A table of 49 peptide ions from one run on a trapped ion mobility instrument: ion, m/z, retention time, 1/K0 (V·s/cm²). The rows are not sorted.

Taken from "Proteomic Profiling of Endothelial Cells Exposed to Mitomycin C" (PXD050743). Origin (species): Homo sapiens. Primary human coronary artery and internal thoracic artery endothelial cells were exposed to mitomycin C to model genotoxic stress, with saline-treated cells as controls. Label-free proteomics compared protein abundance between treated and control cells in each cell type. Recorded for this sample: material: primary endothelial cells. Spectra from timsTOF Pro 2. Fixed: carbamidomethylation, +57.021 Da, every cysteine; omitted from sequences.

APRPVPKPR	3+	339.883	6.2	0.709
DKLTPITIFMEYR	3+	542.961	55.4	0.839
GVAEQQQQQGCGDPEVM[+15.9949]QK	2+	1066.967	8.6	1.132
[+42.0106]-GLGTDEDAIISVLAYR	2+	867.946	61.6	1.157
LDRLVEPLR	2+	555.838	21.3	0.910
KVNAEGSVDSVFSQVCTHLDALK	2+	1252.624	50.7	1.449
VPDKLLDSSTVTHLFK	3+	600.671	41.4	0.892
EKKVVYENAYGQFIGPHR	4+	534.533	21.6	0.837
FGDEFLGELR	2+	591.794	43.3	0.883
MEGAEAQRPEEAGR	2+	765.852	7.3	0.969
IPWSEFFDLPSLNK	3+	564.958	61.4	0.763
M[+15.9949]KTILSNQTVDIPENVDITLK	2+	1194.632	45.9	1.273
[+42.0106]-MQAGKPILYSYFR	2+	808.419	50.9	1.069
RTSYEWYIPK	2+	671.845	28.2	0.987
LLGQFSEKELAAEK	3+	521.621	26.6	0.820
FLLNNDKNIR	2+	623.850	19.3	0.963
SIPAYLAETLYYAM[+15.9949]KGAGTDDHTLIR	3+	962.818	56.0	1.172
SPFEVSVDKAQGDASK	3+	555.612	18.6	0.847
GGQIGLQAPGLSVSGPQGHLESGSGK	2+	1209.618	32.9	1.284
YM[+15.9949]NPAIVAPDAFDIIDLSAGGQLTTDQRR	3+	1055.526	59.2	1.225
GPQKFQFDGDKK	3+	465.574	10.2	0.738
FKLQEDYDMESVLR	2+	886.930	40.3	1.098
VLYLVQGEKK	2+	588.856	17.8	0.927
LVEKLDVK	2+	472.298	14.1	0.814
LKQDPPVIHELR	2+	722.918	17.2	0.980
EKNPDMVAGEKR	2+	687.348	6.7	0.946
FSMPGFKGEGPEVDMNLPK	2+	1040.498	46.1	1.176
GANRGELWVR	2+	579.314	15.9	0.910
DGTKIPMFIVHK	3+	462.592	31.7	0.767
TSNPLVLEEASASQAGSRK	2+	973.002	23.1	1.234
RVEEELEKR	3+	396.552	7.1	0.713
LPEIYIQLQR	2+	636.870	44.0	0.937
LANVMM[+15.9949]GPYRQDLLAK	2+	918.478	32.3	1.139
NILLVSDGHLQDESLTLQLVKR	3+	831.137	49.9	1.062
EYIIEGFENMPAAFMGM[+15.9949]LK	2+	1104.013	61.4	1.223
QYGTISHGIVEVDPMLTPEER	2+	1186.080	42.2	1.261
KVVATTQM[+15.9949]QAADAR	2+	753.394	6.9	0.997
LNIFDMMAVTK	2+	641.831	58.2	0.919
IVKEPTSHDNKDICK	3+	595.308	6.7	0.846
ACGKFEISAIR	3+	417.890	21.9	0.775
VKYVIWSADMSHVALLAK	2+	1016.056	48.5	1.273
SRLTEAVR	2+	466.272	8.4	0.829
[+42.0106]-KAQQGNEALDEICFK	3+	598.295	14.3	0.845
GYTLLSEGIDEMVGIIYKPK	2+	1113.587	61.8	1.325
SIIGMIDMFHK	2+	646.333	52.4	0.942
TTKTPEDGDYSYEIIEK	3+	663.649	23.1	0.837
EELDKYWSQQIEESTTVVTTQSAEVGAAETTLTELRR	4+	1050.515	58.1	1.198
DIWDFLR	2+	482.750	58.6	0.798
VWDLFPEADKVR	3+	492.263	43.9	0.828